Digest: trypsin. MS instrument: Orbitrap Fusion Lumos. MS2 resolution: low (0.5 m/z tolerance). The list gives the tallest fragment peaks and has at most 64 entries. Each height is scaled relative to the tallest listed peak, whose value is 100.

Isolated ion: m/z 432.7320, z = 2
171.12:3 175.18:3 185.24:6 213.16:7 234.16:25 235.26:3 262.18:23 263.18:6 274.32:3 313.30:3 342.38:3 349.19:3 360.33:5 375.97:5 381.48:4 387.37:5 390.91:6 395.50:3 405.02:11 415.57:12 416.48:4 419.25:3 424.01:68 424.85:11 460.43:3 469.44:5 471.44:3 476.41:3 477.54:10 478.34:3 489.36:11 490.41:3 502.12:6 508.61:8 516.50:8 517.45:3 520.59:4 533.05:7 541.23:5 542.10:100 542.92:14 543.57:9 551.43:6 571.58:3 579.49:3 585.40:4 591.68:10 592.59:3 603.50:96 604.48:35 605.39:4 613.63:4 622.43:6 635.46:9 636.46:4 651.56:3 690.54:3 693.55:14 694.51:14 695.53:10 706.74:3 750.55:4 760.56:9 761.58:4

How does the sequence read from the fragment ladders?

Given a precursor m/z of 432.7320 and a charge of 2+, the neutral mass equals 863.449 Da.

With water plus a proton (19.018) as the starting point, the y ladder from the C-terminus reads:
y1 175.18: +156.16 = R
y2 274.32: +99.14 = V
y3 387.37: +113.05 = L/I
y4 516.50: +129.13 = E
y5 603.50: +87.00 = S
y6 750.55: +147.05 = F
Subtract the last y ion from the whole peptide (MH+): 113.91 = N

The b-ion series, read from the N-terminus, with a start of 1.007 (one proton):
b2 262.18: +261.17 = perhaps F + N, or M(+15.99) + N (order unknown)
b3 349.19: +87.01 = S
b? 690.54: +341.35 = a gap of unknown composition
Between the last b ion and the whole peptide (MH+ - H2O): 155.91 = R

The matched sequence, NFSELVR, has a theoretical mass of 863.450 Da. Caveat: nothing in these steps tells L from I.

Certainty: very likely, 95%
What each peak is:
- 175.18: y1
- 234.16: a2
- 262.18: b2
- 274.32: y2
- 349.19: b3
- 387.37: y3
- 424.01: parent-H2O 2+
- 516.50: y4
- 517.45: y4 isotope
- 585.40: y5-H2O
- 603.50: y5
- 604.48: y5 isotope
- 690.54: b6
- 750.55: y6